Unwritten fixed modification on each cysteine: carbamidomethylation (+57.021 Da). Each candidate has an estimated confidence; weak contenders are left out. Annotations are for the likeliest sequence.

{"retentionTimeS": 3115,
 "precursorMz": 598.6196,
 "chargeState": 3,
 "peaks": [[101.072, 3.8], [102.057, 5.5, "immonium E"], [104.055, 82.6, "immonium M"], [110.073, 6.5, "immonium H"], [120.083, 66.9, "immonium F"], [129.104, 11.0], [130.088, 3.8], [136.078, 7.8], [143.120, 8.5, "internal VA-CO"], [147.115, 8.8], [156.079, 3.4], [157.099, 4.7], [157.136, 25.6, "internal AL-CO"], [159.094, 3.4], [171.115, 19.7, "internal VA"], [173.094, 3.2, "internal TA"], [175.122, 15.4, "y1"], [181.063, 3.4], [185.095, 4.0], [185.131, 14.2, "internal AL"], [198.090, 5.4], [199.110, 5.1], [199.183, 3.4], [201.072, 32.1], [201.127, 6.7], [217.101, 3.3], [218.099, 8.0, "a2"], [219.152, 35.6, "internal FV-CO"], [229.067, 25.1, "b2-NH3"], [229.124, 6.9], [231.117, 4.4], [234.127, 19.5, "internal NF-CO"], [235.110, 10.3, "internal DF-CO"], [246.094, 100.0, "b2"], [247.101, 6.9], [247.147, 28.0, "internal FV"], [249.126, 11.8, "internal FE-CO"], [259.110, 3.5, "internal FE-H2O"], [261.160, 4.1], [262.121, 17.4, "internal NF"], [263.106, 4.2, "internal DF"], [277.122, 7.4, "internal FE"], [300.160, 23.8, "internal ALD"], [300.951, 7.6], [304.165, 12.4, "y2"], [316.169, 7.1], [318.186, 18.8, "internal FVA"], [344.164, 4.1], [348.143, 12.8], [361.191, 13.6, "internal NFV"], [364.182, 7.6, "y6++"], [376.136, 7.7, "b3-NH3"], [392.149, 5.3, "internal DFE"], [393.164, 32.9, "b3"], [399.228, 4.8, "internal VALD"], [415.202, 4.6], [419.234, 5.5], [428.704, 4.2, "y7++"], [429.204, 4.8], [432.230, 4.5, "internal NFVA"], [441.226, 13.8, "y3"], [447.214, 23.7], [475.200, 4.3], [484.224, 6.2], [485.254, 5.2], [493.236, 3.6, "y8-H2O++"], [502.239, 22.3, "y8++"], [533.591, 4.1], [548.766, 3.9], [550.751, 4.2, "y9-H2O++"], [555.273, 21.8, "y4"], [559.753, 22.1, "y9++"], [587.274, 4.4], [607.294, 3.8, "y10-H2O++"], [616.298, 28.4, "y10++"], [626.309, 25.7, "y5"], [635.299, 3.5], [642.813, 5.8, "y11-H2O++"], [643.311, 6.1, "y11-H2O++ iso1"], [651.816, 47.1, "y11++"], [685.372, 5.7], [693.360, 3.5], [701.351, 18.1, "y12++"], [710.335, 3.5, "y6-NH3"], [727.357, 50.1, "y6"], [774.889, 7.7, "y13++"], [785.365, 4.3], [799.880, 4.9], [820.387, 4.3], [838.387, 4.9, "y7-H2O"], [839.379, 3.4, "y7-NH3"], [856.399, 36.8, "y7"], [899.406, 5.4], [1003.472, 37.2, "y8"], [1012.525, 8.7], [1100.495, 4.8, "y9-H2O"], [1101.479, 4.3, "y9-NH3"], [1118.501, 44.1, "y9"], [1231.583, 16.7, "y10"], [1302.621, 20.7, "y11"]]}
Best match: MNFVALDFETANHER, fairly high
Elemental formula: C78H116N22O25S
Precursor mass error: +9.3 ppm
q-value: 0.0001
Order not fixed by the main ion series: M1-N2

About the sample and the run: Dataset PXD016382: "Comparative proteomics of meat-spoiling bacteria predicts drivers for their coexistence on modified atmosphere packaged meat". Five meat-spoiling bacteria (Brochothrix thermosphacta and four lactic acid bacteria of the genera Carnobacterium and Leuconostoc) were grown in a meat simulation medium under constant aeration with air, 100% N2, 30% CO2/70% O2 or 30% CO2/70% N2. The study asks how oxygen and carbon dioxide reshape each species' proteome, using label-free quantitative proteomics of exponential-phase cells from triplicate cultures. Recorded for this sample: material: bacterial cells; medium: meat simulation medium; time: exponential growth phase. Digest: trypsin. Instrument: Q Exactive HF-X, HCD.